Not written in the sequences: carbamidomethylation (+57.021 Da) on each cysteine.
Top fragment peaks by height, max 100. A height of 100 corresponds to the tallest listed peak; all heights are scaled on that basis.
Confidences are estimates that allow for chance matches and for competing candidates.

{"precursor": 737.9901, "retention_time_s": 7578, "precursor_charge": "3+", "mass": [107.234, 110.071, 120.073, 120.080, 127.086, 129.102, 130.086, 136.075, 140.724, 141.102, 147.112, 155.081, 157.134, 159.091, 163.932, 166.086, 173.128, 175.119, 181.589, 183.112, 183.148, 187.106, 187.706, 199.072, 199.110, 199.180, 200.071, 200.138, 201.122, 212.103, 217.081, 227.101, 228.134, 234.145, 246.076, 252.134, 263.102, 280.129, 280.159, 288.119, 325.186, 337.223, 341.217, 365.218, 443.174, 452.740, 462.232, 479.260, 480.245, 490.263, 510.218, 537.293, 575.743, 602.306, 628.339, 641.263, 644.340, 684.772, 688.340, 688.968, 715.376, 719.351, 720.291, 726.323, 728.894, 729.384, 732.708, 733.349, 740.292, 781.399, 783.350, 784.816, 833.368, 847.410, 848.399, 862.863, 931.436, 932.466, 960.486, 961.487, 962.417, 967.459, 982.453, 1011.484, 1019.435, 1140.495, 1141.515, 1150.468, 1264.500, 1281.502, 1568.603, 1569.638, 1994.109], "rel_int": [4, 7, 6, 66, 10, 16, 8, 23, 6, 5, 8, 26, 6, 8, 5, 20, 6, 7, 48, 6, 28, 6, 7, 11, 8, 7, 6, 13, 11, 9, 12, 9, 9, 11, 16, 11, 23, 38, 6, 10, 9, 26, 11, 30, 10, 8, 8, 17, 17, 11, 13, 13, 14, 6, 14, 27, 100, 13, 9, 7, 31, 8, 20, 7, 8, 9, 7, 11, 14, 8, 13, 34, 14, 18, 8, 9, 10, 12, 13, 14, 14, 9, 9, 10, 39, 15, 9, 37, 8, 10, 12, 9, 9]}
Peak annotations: 166.086 = y1 | 280.129 = y2 | 490.263 = y4 | 644.340 = y6 | 715.376 = y7 | 931.436 = y9 | 212.103 = b2 | 720.291 = b6 | 833.368 = b7 | 962.417 = b8 | 1019.435 = b9 | 1150.468 = b10 | 1281.502 = b11 | 1568.603 = b14 | 263.102 = y2-NH3 | 1264.500 = b11-NH3 | 252.134 = int PGP | 288.119 = int SEA | 325.186 = int PIN | 365.218 = int PGPI | 443.174 = int PTDE | 479.260 = int PGPIN | 120.080 = immonium F | 136.075 = immonium Y
Likeliest peptide: NPTDEYLEGMMSEAPGPINF - 99%
Molecular formula: C96H142N22O34S2
Monoisotopic mass: 2210.9500 Da
Mass error: -0.7 ppm
Share of listed intensity explained: 42%
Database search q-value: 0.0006
From protein: Myosin regulatory light polypeptide 9 (MYL9, P24844)
Taxon: Homo sapiens
Peptide ends: one end was not made by the enzyme
Residues whose order the peaks leave open: N1-P2, T3-Y6, S12-E13, P15-G16, P17-I18

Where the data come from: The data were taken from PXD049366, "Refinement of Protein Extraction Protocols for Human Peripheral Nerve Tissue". Taxonomy: Homo sapiens. Sample details: material: sural nerve tissue, fresh frozen; extract: RIPA buffer then 8 M urea, Bullet Blender; dose: 4700 µg tissue. Peptides were generated by digestion with trypsin. Mass spectrometer: Orbitrap Eclipse. Fragmentation method: HCD.